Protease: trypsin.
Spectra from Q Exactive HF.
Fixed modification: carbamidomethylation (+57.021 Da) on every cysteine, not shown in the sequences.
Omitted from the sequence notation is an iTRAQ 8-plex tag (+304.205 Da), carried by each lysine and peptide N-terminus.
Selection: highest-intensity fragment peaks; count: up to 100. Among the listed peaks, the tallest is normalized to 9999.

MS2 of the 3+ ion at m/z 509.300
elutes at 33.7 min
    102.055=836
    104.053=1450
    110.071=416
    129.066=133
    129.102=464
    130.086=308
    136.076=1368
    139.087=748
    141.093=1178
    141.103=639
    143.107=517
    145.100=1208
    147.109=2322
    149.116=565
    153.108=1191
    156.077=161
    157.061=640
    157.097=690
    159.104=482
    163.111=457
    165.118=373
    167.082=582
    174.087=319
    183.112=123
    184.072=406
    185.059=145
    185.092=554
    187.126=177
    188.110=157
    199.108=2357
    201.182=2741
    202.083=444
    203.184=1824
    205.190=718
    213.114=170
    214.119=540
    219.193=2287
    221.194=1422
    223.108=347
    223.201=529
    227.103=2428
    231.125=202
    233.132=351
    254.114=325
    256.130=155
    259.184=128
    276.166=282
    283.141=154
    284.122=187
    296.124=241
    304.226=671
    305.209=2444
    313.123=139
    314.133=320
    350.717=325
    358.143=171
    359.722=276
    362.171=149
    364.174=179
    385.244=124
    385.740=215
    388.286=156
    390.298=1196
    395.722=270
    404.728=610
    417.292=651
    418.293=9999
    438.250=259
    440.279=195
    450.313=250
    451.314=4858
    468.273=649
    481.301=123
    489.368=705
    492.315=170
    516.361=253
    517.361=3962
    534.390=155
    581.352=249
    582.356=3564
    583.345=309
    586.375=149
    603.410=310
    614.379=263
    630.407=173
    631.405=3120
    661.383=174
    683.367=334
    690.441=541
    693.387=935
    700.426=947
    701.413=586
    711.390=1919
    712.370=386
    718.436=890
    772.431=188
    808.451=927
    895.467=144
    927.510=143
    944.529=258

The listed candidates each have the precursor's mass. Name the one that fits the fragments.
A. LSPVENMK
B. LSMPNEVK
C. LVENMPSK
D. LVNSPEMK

Option D.

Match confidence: secure, 99%
Annotated peaks:
- b1, 418.293
- y1, 451.314
- b2, 517.361
- y2, 582.356
- b3, 631.405
- intact tag, 305.209
- int(PE), 227.103
- int(PE-CO), 199.108
- y3, 711.390
- M immonium, 104.053
- a1, 390.298
- b4-H2O, 700.426
- y3-H2O, 693.387
- y4, 808.451
- b4, 718.436
- E immonium, 102.055
- a2, 489.368
- int(SP-CO), 157.097
- y4++, 404.728
- b4-NH3, 701.413
- int(SP-H2O), 167.082
- int(SP), 185.092
- a4, 690.441
- int(VN), 214.119
- int(NS), 202.083
- int(NS-H2O), 184.072
- int(SPE), 314.133
- int(NS-CO), 174.087
- a3, 603.410
- y4-H2O++, 395.722
- b3-NH3, 614.379
- b6, 944.529
- int(SPE-H2O), 296.124
- int(PEM), 358.143
- b6-NH3, 927.510